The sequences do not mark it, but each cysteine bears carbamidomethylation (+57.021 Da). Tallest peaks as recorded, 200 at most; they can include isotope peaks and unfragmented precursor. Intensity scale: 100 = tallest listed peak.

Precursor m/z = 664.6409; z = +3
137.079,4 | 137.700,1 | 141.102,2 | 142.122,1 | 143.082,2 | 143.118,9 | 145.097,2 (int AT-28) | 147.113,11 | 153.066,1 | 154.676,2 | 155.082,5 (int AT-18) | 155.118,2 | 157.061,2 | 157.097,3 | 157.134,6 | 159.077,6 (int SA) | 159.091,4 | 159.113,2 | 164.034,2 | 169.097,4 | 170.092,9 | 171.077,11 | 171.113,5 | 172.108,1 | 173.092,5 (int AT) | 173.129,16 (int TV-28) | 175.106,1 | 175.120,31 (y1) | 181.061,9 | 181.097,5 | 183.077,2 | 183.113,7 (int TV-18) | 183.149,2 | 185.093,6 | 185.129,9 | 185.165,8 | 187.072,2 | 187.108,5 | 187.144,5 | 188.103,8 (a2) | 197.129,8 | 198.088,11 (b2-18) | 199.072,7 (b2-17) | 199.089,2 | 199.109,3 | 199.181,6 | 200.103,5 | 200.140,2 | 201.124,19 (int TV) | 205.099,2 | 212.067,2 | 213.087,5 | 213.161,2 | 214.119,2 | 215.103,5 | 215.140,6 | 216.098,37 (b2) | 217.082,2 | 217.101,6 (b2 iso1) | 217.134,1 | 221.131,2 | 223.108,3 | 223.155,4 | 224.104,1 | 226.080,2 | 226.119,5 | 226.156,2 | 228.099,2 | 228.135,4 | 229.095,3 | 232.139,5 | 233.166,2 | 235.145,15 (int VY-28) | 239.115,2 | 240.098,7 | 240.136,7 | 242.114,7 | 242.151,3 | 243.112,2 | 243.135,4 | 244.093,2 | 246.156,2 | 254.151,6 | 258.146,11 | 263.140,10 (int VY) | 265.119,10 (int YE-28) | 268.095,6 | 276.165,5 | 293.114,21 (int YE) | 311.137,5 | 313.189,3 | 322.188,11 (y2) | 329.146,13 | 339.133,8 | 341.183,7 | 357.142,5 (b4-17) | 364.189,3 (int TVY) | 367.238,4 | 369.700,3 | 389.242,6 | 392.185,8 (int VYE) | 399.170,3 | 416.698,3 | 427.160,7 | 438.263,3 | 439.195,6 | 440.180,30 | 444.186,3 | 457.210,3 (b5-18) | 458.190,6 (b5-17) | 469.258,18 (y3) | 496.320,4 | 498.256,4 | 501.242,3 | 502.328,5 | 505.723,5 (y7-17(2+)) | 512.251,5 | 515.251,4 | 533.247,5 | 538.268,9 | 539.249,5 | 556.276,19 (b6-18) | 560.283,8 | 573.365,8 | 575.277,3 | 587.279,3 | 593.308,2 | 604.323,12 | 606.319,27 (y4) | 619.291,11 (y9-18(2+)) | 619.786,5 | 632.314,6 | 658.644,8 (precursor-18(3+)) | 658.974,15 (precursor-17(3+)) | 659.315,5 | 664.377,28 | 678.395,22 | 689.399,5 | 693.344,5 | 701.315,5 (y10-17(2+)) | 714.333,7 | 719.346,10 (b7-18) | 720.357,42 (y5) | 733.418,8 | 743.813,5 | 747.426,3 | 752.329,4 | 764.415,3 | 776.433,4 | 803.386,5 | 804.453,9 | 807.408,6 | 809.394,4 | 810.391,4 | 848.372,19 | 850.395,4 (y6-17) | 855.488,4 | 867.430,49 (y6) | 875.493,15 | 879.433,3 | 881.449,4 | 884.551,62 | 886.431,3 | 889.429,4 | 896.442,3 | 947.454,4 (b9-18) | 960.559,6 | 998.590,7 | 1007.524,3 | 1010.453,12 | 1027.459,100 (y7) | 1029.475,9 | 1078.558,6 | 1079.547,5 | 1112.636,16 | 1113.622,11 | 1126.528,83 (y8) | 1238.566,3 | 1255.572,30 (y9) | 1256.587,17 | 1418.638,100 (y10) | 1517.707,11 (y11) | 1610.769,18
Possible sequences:
1. QSSATVYEVCFNHFFR - 99%
PTMs: only the fixed ones
Elemental formula: C90H126N24O26S
Precursor mass error: +0.6 ppm
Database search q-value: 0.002
Observed mass: 1990.901 Da
Peptide ends: one end was not made by the enzyme
Order not shown by the fragments: Q1-S2, S3-T5

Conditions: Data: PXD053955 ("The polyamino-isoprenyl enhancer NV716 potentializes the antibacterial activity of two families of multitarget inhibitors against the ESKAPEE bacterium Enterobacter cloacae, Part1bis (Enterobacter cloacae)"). Organism(s): Enterobacter cloacae. Recorded for this sample: strain: ATCC 23355; material: cell lysate; extract: streptavidin enrichment of click-labelled proteins. Digestion protease: trypsin. The instrument used was Q Exactive Plus. These are deconvoluted peaks, so an ion of higher charge, the precursor included, can appear at its 1+ m/z.